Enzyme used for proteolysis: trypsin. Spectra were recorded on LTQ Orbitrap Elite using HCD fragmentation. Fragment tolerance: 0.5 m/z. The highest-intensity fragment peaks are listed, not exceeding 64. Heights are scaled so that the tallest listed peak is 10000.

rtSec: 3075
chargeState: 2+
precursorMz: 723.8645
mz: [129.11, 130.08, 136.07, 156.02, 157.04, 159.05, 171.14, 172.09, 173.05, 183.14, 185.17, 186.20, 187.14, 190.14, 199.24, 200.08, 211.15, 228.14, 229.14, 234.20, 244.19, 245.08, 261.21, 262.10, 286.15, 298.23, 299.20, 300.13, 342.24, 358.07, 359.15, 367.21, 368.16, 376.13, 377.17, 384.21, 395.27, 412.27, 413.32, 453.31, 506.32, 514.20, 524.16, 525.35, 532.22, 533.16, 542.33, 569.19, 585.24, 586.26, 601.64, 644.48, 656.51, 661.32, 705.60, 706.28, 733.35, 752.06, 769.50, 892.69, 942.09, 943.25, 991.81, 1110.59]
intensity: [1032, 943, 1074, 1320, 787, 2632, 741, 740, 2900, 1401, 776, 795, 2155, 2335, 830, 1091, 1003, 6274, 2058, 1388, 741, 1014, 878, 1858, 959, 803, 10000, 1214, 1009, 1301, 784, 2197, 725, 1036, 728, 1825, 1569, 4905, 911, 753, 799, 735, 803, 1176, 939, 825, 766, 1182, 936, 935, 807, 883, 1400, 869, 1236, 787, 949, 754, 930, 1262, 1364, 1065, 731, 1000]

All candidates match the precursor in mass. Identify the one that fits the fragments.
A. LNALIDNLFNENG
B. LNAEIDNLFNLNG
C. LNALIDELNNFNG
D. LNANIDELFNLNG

C = LNALIDELNNFNG. Matching b and y ions: 5 for A, 4 for B, 7 for C and 4 for D.

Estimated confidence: very strong, 99%
Ions assigned:
- 173.05: y2-NH3
- 190.14: y2
- 200.08: a2
- 211.15: b2-NH3
- 228.14: b2
- 299.20: b3
- 384.21: a4
- 395.27: b4-NH3
- 412.27: b4
- 413.32: b4 M+1
- 525.35: b5
- 661.32: y6-NH3
- 769.50: b7
- 1110.59: b10